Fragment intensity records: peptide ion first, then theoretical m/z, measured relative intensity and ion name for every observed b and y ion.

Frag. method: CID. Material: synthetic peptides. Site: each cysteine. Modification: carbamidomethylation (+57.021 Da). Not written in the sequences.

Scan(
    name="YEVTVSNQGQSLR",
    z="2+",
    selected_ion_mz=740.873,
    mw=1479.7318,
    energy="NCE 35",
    MZ=[288.20, 293.11, 375.24, 392.18, 401.71, 445.23, 493.23, 503.29, 545.29, 560.32, 592.30, 594.82, 659.34, 679.33, 688.37, 793.37, 802.42, 889.45, 921.43, 978.45, 988.52, 1089.56, 1106.51, 1188.63, 1193.54, 1306.63, 1317.68],
    relInt=[2, 13, 11, 10, 1, 1, 9, 4, 2, 18, 16, 16, 2, 3, 9, 1, 16, 100, 5, 2, 18, 31, 7, 8, 2, 4, 1],
    ann=["y2", "b2", "y3", "b3", "y7²⁺", "y8²⁺", "b4", "y4", "y10²⁺", "y5", "b5", "y11²⁺", "y12²⁺", "b6", "y6", "b7", "y7", "y8", "b8", "b9", "y9", "y10", "b10", "y11", "b11", "b12", "y12"]
)

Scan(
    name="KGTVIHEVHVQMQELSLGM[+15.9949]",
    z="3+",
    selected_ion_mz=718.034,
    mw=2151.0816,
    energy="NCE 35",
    MZ=[223.07, 250.17, 336.16, 383.22, 386.24, 423.19, 432.75, 499.32, 501.28, 536.27, 550.81, 614.84, 636.38, 665.32, 680.36, 694.34, 744.39, 765.43, 793.38, 808.91, 827.39, 865.46, 883.93, 908.97, 924.42, 933.47, 965.51, 994.03, 1001.55, 1012.50, 1052.48, 1100.62, 1151.54, 1228.68, 1288.60, 1359.72, 1487.78],
    relInt=[10, 1, 8, 1, 1, 6, 1, 1, 1, 3, 2, 3, 1, 4, 3, 1, 7, 1, 1, 11, 1, 45, 1, 43, 1, 1, 100, 83, 1, 2, 1, 1, 1, 1, 1, 1, 1],
    ann=["y2", "b5²⁺", "y3", "b7²⁺", "b4", "y4", "b8²⁺", "b5", "b9²⁺", "y5", "b10²⁺", "b11²⁺", "b6", "y6", "b12²⁺", "y12²⁺", "b13²⁺", "b7", "y7", "b14²⁺", "y14²⁺", "b15²⁺", "y15²⁺", "b16²⁺", "y8", "y16²⁺", "b17²⁺", "b18²⁺", "b9", "y18²⁺", "y9", "b10", "y10", "b11", "y11", "b12", "b13"]
)

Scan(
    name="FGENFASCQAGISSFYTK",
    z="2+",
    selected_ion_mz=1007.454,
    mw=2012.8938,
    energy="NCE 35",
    MZ=[334.14, 411.22, 448.18, 487.25, 551.28, 558.29, 595.25, 631.30, 645.32, 666.29, 674.81, 710.33, 732.36, 753.32, 783.87, 840.89, 845.44, 902.46, 905.41, 913.35, 973.50, 1041.41, 1101.56, 1112.45, 1169.47, 1261.59, 1282.55, 1348.62, 1369.58, 1419.66, 1456.62, 1566.73, 1603.68, 1680.77, 1766.75, 1867.80],
    relInt=[1, 18, 4, 1, 4, 10, 8, 4, 20, 11, 2, 1, 100, 5, 1, 8, 13, 66, 5, 6, 31, 5, 15, 16, 6, 25, 33, 51, 9, 36, 3, 8, 5, 1, 4, 3],
    ann=["b3", "y3", "b4", "y9²⁺", "y10²⁺", "y4", "b5", "y11²⁺", "y5", "b6", "y12²⁺", "y13²⁺", "y6", "b7", "y14²⁺", "y15²⁺", "y7", "y8", "y16²⁺", "b8", "y9", "b9", "y10", "b10", "b11", "y11", "b12", "y12", "b13", "y13", "b14", "y14", "b15", "y15", "b16", "b17"]
)

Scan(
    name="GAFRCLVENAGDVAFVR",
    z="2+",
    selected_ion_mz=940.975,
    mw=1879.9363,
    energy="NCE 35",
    MZ=[274.19, 276.13, 417.73, 421.26, 432.24, 467.23, 492.29, 524.26, 539.27, 559.77, 588.28, 591.36, 592.27, 645.35, 645.80, 695.33, 705.35, 706.39, 725.36, 730.85, 763.41, 803.41, 804.39, 804.42, 834.45, 853.92, 912.46, 933.46, 948.49, 1047.50, 1077.53, 1118.54, 1175.56, 1176.60, 1289.68, 1290.59, 1389.66, 1449.72, 1460.70, 1605.82, 1607.76, 1706.83, 1752.89],
    relInt=[1, 1, 1, 3, 5, 1, 5, 1, 1, 2, 1, 84, 20, 4, 4, 3, 3, 4, 1, 3, 8, 5, 10, 10, 7, 3, 15, 16, 14, 4, 13, 4, 3, 10, 6, 100, 6, 8, 5, 1, 3, 9, 1],
    ann=["y2", "b3", "y8²⁺", "y3", "b4", "b8²⁺", "y4", "b9²⁺", "y10²⁺", "b10²⁺", "b11²⁺", "y5", "b5", "y12²⁺", "b12²⁺", "b13²⁺", "b6", "y6", "y13²⁺", "b14²⁺", "y7", "y14²⁺", "b15²⁺", "b7", "y8", "b16²⁺", "y16²⁺", "b8", "y9", "b9", "y10", "b10", "b11", "y11", "y12", "b12", "b13", "y13", "b14", "y14", "b15", "b16", "y15"]
)

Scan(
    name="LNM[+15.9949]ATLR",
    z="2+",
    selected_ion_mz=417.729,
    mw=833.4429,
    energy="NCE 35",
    MZ=[175.12, 228.13, 230.65, 288.20, 304.17, 361.19, 375.17, 389.25, 446.21, 460.29, 547.25, 607.32, 660.34, 721.37],
    relInt=[11, 34, 1, 18, 19, 52, 17, 35, 6, 66, 2, 100, 3, 23],
    ann=["y1", "b2", "y4²⁺", "y2", "y5²⁺", "y6²⁺", "b3", "y3", "b4", "y4", "b5", "y5", "b6", "y6"]
)

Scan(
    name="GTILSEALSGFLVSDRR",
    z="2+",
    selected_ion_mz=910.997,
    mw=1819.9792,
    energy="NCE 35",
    MZ=[272.16, 331.22, 385.24, 446.25, 472.28, 475.26, 518.78, 533.28, 575.32, 601.32, 610.84, 632.35, 672.36, 675.36, 718.88, 745.43, 775.42, 785.44, 831.96, 872.47, 882.49, 892.50, 929.49, 949.52, 1036.55, 1076.56, 1149.64, 1189.65, 1220.67, 1288.71, 1349.72, 1375.75, 1436.75, 1490.77, 1549.83, 1646.87, 1662.92],
    relInt=[5, 100, 5, 8, 3, 5, 3, 8, 5, 9, 83, 5, 12, 14, 17, 14, 27, 13, 7, 29, 11, 8, 8, 12, 14, 13, 5, 16, 5, 17, 3, 6, 5, 32, 2, 22, 1],
    ann=["b3", "y2", "b4", "y3", "b5", "y8²⁺", "y9²⁺", "y4", "y10²⁺", "b6", "y11²⁺", "y5", "b7", "y12²⁺", "y13²⁺", "y6", "y14²⁺", "b8", "y15²⁺", "b9", "y16²⁺", "y7", "b10", "y8", "y9", "b11", "y10", "b12", "y11", "b13", "y12", "b14", "y13", "b15", "y14", "b16", "y15"]
)

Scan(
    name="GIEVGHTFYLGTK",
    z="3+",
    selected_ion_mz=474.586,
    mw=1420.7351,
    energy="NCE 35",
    MZ=[147.11, 171.11, 209.64, 248.16, 291.17, 297.16, 300.16, 305.18, 347.68, 364.70, 399.22, 415.23, 418.27, 421.21, 456.25, 483.76, 502.75, 512.27, 559.29, 581.33, 587.80, 593.30, 638.32, 682.86, 694.35, 728.40, 829.45, 841.42, 1004.48, 1023.53],
    relInt=[1, 100, 1, 1, 5, 1, 33, 4, 1, 1, 28, 3, 32, 20, 17, 3, 7, 62, 7, 13, 3, 1, 1, 1, 1, 1, 1, 2, 3, 1],
    ann=["y1", "b2", "y4²⁺", "y2", "y5²⁺", "b6²⁺", "b3", "y3", "b7²⁺", "y6²⁺", "b4", "y7²⁺", "y4", "b8²⁺", "b5", "y8²⁺", "b9²⁺", "y9²⁺", "b10²⁺", "y5", "b11²⁺", "b6", "b12²⁺", "y12²⁺", "b7", "y6", "y7", "b8", "b9", "y9"]
)

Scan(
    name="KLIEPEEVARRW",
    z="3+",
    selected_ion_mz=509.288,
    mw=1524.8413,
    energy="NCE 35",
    MZ=[181.10, 205.10, 242.19, 259.15, 294.67, 344.21, 355.27, 361.20, 408.73, 469.76, 473.25, 484.31, 517.30, 521.78, 581.37, 583.33, 586.30, 588.34, 642.84, 687.40, 699.38, 710.41, 816.45, 839.45, 938.52, 1042.54],
    relInt=[1, 1, 1, 1, 1, 4, 1, 1, 6, 1, 1, 2, 1, 14, 1, 1, 9, 1, 84, 1, 100, 1, 1, 1, 1, 1],
    ann=["y2²⁺", "y1", "b2", "y3²⁺", "y4²⁺", "y5²⁺", "b3", "y2", "y6²⁺", "b8²⁺", "y7²⁺", "b4", "y3", "y8²⁺", "b5", "b10²⁺", "y9²⁺", "y4", "y10²⁺", "y5", "y11²⁺", "b6", "y6", "b7", "b8", "y8"]
)

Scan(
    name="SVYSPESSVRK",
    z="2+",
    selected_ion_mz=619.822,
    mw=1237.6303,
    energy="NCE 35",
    MZ=[187.11, 303.21, 350.17, 353.20, 401.72, 402.28, 437.20, 445.24, 489.31, 526.77, 534.26, 546.77, 576.31, 576.35, 663.30, 705.39, 750.33, 802.44, 837.36, 889.47, 936.43, 1052.54, 1092.53, 1151.61],
    relInt=[5, 2, 11, 1, 48, 9, 10, 31, 5, 100, 1, 1, 24, 24, 2, 7, 1, 98, 1, 37, 1, 29, 3, 1],
    ann=["b2", "y2", "b3", "y6²⁺", "y7²⁺", "y3", "b4", "y8²⁺", "y4", "y9²⁺", "b5", "b10²⁺", "y10²⁺", "y5", "b6", "y6", "b7", "y7", "b8", "y8", "b9", "y9", "b10", "y10"]
)

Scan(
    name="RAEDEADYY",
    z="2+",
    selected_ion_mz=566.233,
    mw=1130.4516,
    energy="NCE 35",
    MZ=[182.08, 228.15, 301.13, 336.65, 345.14, 357.19, 394.16, 460.17, 472.22, 475.70, 531.21, 601.26, 660.25, 672.29, 775.28, 787.32, 904.32, 950.39, 975.36],
    relInt=[20, 1, 1, 1, 22, 1, 4, 4, 1, 42, 3, 6, 1, 10, 1, 55, 1, 100, 1],
    ann=["y1", "b2", "b5²⁺", "b6²⁺", "y2", "b3", "b7²⁺", "y3", "b4", "b8²⁺", "y4", "b5", "y5", "b6", "y6", "b7", "y7", "b8", "y8"]
)

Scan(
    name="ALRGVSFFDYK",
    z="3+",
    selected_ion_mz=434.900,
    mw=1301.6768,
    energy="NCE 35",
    MZ=[147.11, 171.12, 185.13, 199.63, 213.11, 249.16, 286.64, 292.68, 310.18, 341.23, 360.17, 366.21, 398.25, 403.69, 425.20, 439.75, 453.22, 481.73, 497.26, 497.32, 559.79, 572.27, 578.79, 584.35, 616.33, 719.34, 731.42, 806.37, 878.49, 905.44, 962.46, 993.52],
    relInt=[1, 1, 2, 1, 1, 6, 19, 10, 54, 2, 31, 18, 4, 20, 26, 1, 1, 1, 100, 100, 14, 68, 1, 21, 3, 18, 15, 11, 1, 1, 1, 1],
    ann=["y1", "b3²⁺", "b2", "b4²⁺", "y3²⁺", "b5²⁺", "y4²⁺", "b6²⁺", "y2", "b3", "y5²⁺", "b7²⁺", "b4", "y6²⁺", "y3", "b8²⁺", "y7²⁺", "y8²⁺", "b9²⁺", "b5", "y9²⁺", "y4", "b10²⁺", "b6", "y10²⁺", "y5", "b7", "y6", "b8", "y7", "y8", "b9"]
)

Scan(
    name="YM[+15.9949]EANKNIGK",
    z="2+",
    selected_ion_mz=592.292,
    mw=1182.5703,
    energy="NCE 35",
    MZ=[204.13, 311.11, 317.22, 337.20, 372.72, 377.17, 431.26, 434.19, 437.24, 440.15, 490.73, 510.76, 511.19, 519.24, 559.36, 625.23, 673.40, 744.44, 753.32, 867.37, 873.48, 980.45, 1020.51, 1037.47],
    relInt=[20, 22, 9, 1, 2, 3, 20, 5, 9, 12, 4, 44, 44, 7, 30, 6, 29, 41, 6, 13, 100, 40, 6, 24],
    ann=["y2", "b2", "y3", "y6²⁺", "y7²⁺", "b6²⁺", "y4", "b7²⁺", "y8²⁺", "b3", "b8²⁺", "y9²⁺", "b4", "b9²⁺", "y5", "b5", "y6", "y7", "b6", "b7", "y8", "b8", "y9", "b9"]
)